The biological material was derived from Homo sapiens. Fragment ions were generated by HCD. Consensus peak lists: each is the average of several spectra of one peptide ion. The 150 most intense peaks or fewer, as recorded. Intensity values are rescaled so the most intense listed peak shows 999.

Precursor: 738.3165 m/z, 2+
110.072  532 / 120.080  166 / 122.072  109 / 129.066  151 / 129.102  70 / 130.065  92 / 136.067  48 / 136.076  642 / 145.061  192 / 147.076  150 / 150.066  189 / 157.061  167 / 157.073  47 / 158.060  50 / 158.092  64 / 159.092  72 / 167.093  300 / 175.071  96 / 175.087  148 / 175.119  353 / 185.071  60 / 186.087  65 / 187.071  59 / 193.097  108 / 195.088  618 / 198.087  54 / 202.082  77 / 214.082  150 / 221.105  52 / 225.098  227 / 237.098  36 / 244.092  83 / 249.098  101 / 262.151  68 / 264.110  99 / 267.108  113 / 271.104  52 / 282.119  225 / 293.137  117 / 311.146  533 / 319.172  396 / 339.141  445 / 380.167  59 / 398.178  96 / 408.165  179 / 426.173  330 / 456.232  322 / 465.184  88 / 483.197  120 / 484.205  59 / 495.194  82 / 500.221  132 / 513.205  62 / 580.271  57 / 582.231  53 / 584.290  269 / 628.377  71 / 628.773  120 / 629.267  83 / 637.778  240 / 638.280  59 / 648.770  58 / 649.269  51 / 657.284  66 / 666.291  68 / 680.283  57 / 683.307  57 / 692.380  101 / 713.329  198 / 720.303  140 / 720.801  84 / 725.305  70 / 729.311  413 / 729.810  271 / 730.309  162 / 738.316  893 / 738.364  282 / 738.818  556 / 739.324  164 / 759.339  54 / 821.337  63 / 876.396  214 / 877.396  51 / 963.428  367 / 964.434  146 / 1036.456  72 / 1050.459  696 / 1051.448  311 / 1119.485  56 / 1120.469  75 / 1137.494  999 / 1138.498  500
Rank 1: GSGHSSSYEQHGSR
Est. probability: 99%
Mods: none; Cleavages seen: 12 of 13; Residues the ladder does not order: G1-S2
Labelled peaks: immonium H = 110.07, immonium Y = 136.08, b2+ = 145.06, int(SS-CO) = 147.08, int(SS-H2O) = 157.06, y1-NH3+ = 158.09, int(GH-CO) = 167.09, int(SS) = 175.07, y1+ = 175.12, int(GH) = 195.09, b3+ = 202.08, int(HS) = 225.10, y2+ = 262.15, int(SGH-H2O) = 264.11, int(SGH) = 282.12, a4+ = 311.15, y3+ = 319.17, b4+ = 339.14, a5+ = 398.18, b5-H2O+ = 408.17, b5+ = 426.17, y4+ = 456.23, b6-H2O+ = 495.19, b6+ = 513.21, b7-H2O+ = 582.23, y5+ = 584.29, y11-H2O++ = 628.77, y11-NH3++ = 629.27, y11++ = 637.78, y11++ isotope = 638.28, y12-H2O++ = 657.28, y12++ = 666.29, y6+ = 713.33, p-H2O++ = 729.31, p-H2O++ isotope = 729.81, p-H2O++ 2nd isotope = 730.31, p++ = 738.32, p++ isotope = 738.82, p++ 2nd isotope = 739.32, y7+ = 876.40, y7+ isotope = 877.40, y8+ = 963.43, y8+ isotope = 964.43, y9+ = 1050.46, y9+ isotope = 1051.45, y10-H2O+ = 1119.49, y10-NH3+ = 1120.47, y10+ = 1137.49, y10+ isotope = 1138.50